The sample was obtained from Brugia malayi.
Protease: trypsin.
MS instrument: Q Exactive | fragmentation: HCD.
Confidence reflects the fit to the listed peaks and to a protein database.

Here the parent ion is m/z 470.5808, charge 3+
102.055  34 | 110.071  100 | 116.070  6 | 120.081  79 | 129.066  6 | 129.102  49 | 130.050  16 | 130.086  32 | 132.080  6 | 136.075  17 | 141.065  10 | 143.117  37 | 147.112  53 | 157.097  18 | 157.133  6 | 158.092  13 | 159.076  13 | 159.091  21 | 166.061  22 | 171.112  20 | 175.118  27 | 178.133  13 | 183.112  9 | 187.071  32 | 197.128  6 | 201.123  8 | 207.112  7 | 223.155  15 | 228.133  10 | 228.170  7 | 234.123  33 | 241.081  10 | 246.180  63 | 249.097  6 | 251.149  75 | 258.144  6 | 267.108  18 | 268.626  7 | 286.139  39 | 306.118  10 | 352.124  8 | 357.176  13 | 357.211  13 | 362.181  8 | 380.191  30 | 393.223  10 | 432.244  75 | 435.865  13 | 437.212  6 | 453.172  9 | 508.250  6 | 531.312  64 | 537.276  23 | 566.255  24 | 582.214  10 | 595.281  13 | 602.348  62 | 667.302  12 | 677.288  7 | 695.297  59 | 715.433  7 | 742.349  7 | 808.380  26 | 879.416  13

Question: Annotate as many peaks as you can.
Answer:
- Imm-E, 102.055
- Imm-H, 110.071
- y1-18, 129.102
- y1-17, 130.086
- internal AV-28, 143.117
- y1, 147.112
- internal VG, 157.097
- internal EG-28, 159.076
- internal AV, 171.112
- internal EG, 187.071
- a2, 223.155
- internal AVG, 228.133
- y2-18, 228.170
- y2, 246.180
- internal HE-18, 249.097
- b2, 251.149
- internal HE, 267.108
- internal VGE, 286.139
- internal AVGE, 357.176
- y3-18, 357.211
- b3-18, 362.181
- b3, 380.191
- y4, 432.244
- b4, 437.212
- internal HEGE, 453.172
- y5, 531.312
- b5, 566.255
- y6, 602.348
- a6, 667.302
- b6-18, 677.288
- b6, 695.297
- y7, 715.433
- b7, 808.380
- b8, 879.416

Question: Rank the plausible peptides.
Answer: LHEGEELAVGEVK
Match probability: 99%

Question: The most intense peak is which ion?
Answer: The identity of the m/z 110.071 peak is Imm-H: the immonium ion of histidine.

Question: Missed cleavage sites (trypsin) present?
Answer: Zero.

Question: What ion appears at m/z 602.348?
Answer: Assignment for m/z 602.348: y6, i.e. the last 6 residues (AVGEVK), charge 1+.

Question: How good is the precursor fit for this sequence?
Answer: By calculation the m/z is 470.5805, which means an error of +0.5 ppm.